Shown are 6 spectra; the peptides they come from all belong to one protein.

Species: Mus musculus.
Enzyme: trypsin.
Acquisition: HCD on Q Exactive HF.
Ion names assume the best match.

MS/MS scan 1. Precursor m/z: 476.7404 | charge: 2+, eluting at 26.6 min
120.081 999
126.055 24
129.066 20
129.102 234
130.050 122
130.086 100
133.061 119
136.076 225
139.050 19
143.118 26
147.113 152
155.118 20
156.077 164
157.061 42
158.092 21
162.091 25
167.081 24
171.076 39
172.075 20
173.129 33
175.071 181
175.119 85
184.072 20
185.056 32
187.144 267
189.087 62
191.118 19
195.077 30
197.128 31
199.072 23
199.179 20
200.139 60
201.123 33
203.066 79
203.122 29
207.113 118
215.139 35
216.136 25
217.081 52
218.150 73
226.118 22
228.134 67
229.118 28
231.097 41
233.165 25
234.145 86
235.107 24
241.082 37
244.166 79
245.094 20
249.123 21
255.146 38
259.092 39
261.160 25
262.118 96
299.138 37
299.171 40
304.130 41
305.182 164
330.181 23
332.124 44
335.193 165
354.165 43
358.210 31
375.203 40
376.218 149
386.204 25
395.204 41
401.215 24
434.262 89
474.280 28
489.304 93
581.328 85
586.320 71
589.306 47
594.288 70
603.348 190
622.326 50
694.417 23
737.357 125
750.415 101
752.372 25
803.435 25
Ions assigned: Imm-F at 120.081 | y1-H2O at 129.102 | y6 at 603.348 | a2 at 175.071 | y3 at 305.182 | y1 at 147.113 | y4 at 376.218 | y7 at 750.415 | y1-NH3 at 130.086 | y5 at 489.304 | b2 at 203.066 | y2 at 218.150 | y6-NH3 at 586.320 | y2-H2O at 200.139 | b3-H2O at 332.124 | internal FNL at 375.203 | internal NLA at 299.171 | y2-NH3 at 201.123 | b2-H2O at 185.056 | y4-H2O at 358.210 | internal NLAS at 386.204
Match: DSFNLASAK - confident

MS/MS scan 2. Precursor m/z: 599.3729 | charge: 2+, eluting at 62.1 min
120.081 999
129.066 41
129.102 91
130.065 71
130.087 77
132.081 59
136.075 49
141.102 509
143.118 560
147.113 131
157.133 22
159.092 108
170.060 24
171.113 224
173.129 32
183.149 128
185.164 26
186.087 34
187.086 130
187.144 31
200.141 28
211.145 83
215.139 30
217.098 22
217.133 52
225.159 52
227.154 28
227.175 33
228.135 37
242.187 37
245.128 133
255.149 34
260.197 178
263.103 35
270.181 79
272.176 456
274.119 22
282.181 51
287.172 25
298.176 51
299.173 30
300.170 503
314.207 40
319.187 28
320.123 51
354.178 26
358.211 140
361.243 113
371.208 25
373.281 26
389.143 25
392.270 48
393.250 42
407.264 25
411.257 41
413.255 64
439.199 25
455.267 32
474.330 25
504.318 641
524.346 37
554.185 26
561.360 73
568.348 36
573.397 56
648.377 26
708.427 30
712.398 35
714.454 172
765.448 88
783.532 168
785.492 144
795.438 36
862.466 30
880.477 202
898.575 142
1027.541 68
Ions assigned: Imm-F at 120.081 | y4 at 504.318 | b2 at 300.170 | a2 at 272.176 | y2 at 260.197 | y6 at 714.454 | y7 at 785.492 | y8 at 898.575 | internal IPF at 358.211 | internal PF at 245.128 | y1 at 147.113 | internal PI-CO at 183.149 | Imm-W at 159.092 | y1-H2O at 129.102 | internal PI at 211.145 | y1-NH3 at 130.087 | b3 at 413.255 | internal PF-CO at 217.133 | internal IAP at 282.181 | y7^2+ at 393.250 | y2-H2O at 242.187 | internal PIPFL at 568.348 | internal PIPF at 455.267 | y3 at 407.264 | internal WIA at 371.208
Match: IWIAPIPFLK - confident

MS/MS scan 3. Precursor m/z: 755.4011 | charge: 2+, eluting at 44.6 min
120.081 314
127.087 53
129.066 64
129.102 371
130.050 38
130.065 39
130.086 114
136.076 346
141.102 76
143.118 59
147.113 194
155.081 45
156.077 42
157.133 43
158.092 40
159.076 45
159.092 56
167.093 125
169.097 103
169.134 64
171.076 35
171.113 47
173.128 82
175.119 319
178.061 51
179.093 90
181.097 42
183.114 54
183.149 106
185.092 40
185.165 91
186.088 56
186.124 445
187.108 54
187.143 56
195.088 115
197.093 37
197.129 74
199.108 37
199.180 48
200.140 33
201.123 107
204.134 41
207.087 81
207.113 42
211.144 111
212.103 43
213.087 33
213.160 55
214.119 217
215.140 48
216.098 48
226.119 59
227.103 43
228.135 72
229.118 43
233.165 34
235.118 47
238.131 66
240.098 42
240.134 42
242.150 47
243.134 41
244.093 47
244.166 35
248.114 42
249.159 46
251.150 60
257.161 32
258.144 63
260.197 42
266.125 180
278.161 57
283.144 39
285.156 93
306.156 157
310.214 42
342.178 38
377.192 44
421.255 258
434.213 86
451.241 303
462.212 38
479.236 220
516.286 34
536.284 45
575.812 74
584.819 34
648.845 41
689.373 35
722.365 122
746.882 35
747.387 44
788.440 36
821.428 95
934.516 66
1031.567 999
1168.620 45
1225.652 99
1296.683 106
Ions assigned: y8 at 1031.567 | a2 at 186.124 | y1 at 175.119 | Imm-F at 120.081 | a5 at 451.241 | y3 at 421.255 | b5 at 479.236 | b2 at 214.119 | internal AGH at 266.125 | internal GH-CO at 167.093 | y5 at 722.365 | internal GH at 195.088 | internal PL at 211.144 | y11 at 1296.683 | internal PL-CO at 183.149 | y10 at 1225.652 | y6 at 821.428 | b3 at 285.156 | internal LV-CO at 185.165 | y9-H2O^2+ at 575.812 | internal VAG at 228.135 | y7 at 934.516 | internal AG at 129.066 | internal VA-CO at 143.118 | Imm-W at 159.092 | internal LV at 213.160 | internal HP at 235.118 | internal VA at 171.113 | y9 at 1168.620 | y4 at 536.284 | precursor-NH3^2+ isotope at 747.387 | internal PLV at 310.214 | y11^2+ at 648.845 | y1-NH3 at 158.092 | b5-NH3 at 462.212 | b4 at 342.178 | b2-NH3 at 197.093 | b8 at 788.440 | b7 at 689.373 | precursor-NH3^2+ at 746.882 | y9^2+ at 584.819 | y8^2+ at 516.286 | a3 at 257.161
Match: NVAGHPLVWDFVR - confident

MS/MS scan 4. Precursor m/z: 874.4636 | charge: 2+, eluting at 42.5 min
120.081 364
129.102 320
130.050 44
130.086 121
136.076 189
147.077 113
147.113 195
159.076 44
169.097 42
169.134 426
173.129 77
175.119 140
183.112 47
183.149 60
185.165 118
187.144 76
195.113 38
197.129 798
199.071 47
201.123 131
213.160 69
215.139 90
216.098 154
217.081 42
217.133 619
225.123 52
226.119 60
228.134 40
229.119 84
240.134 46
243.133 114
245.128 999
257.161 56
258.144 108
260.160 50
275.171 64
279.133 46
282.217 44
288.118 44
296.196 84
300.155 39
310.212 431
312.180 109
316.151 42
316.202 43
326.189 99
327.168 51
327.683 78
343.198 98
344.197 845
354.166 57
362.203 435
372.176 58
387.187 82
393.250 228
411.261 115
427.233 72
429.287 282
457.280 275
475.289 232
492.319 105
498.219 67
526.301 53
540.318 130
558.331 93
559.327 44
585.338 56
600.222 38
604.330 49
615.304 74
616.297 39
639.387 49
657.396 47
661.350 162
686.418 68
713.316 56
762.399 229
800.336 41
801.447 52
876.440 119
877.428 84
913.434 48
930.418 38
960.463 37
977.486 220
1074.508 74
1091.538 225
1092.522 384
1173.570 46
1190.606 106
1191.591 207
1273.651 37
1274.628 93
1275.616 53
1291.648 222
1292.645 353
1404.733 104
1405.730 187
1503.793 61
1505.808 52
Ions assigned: b2 at 245.128 | b3 at 344.197 | internal PV at 197.129 | a2 at 217.133 | y3 at 362.203 | internal PVI at 310.212 | internal PV-CO at 169.134 | Imm-F at 120.081 | y1-H2O at 129.102 | a4 at 429.287 | b4 at 457.280 | y4 at 475.289 | y7 at 762.399 | y10 at 1091.538 | y12 at 1291.648 | y9 at 977.486 | y1 at 147.113 | y6 at 661.350 | internal NT at 216.098 | internal TV at 201.123 | b5-H2O at 540.318 | y1-NH3 at 130.086 | y8 at 876.440 | internal VI-CO at 185.165 | internal PVIT at 411.261 | internal EI at 243.133 | y2-NH3 at 258.144 | y11 at 1190.606 | y13 at 1404.733 | b3-H2O at 326.189 | b5 at 558.331 | y12-NH3 at 1274.628 | internal IT at 215.139 | internal GEIS at 387.187 | internal TV-CO at 173.129 | internal IT-CO at 187.144 | y10-NH3 at 1074.508 | internal VI at 213.160 | y2 at 275.171 | y14 at 1503.793 | y2-H2O at 257.161 | internal EI-H2O at 225.123 | y5 at 604.330 | b6-H2O at 639.387 | internal TV-H2O at 183.112 | b6 at 657.396 | y11-NH3 at 1173.570 | internal TGE at 288.118 | internal TG at 159.076 | a3 at 316.202 | internal GEI at 300.155 | b12 at 1273.651 | y9-NH3 at 960.463
Match: FPVITVNTNTGEISQK - confident

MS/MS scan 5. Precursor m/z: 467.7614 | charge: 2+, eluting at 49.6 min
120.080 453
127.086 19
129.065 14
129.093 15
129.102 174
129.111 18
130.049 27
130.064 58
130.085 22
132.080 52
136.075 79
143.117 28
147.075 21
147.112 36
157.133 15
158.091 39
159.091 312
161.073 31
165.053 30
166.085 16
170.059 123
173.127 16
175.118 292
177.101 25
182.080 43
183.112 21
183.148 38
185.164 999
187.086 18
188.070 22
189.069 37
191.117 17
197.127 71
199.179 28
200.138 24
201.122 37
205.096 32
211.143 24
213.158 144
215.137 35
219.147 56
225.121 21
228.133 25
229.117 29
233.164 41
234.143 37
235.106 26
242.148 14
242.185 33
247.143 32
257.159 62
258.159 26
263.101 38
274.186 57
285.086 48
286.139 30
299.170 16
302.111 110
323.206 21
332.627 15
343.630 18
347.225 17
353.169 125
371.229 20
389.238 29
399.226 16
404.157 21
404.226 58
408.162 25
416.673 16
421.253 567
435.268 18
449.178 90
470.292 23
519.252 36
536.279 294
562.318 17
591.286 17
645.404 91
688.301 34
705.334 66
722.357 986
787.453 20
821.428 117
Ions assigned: a2 at 185.164 | y5 at 722.357 | y3 at 421.253 | Imm-F at 120.080 | Imm-W at 159.091 | y4 at 536.279 | y1 at 175.118 | b2 at 213.158 | y5-NH3^2+ at 353.169 | y6 at 821.428 | internal WD at 302.111 | internal WDF at 449.178 | y5-NH3 at 705.334 | y2-NH3 at 257.159 | y3-NH3 at 404.226 | y2 at 274.186 | internal FV-CO at 219.147 | y1-NH3 at 158.091 | internal DF at 263.101 | y4-NH3 at 519.252 | internal FV at 247.143 | internal DF-CO at 235.106
Match: LVWDFVR - confident

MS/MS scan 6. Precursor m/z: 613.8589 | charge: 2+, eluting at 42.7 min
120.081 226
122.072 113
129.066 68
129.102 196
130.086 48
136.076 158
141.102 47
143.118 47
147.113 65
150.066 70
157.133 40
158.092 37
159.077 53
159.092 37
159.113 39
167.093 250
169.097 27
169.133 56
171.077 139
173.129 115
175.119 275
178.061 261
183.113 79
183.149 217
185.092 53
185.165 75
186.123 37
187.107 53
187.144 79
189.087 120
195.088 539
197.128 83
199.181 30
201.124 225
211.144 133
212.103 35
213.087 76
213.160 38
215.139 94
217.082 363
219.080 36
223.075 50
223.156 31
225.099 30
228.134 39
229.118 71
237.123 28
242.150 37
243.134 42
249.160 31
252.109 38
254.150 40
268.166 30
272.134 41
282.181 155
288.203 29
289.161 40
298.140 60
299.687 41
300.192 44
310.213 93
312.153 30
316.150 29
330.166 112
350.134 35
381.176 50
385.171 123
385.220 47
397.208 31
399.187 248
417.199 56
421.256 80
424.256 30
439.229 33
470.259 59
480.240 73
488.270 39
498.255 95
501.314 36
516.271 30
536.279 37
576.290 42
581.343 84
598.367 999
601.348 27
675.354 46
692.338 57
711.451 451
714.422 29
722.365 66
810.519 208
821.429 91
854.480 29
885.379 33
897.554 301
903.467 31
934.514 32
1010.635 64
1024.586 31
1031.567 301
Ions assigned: y5 at 598.367 | y6 at 711.451 | b2 at 217.082 | y8 at 897.554 | y1 at 175.119 | b4-H2O at 399.187 | y7 at 810.519 | internal LSV-H2O at 282.181 | a2 at 189.087 | b3 at 330.166 | b5-H2O at 498.255 | internal VIP at 310.213 | y5-NH3 at 581.343 | y9 at 1010.635 | internal DLS-H2O at 298.140 | b4 at 417.199 | y3-NH3 at 385.220 | internal LSV at 300.192 | y5^2+ at 299.687 | y2-NH3 at 272.134 | y2 at 289.161 | a5 at 488.270 | y1-NH3 at 158.092 | y4 at 501.314 | internal PVIN at 424.256 | b3-H2O at 312.153 | b5 at 516.271 | internal DLS at 316.150
Match: TDLSVIPVINR - confident

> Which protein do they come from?
Aminopeptidase N (Anpep, P97449).

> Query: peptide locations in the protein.
FPVITVNTNTGEISQK (549-564), IWIAPIPFLK (583-592), TDLSVIPVINR (647-657), DSFNLASAK (663-671), NVAGHPLVWDFVR (868-880), LVWDFVR (874-880).

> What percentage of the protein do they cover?
Coverage 6% (59/966 residues).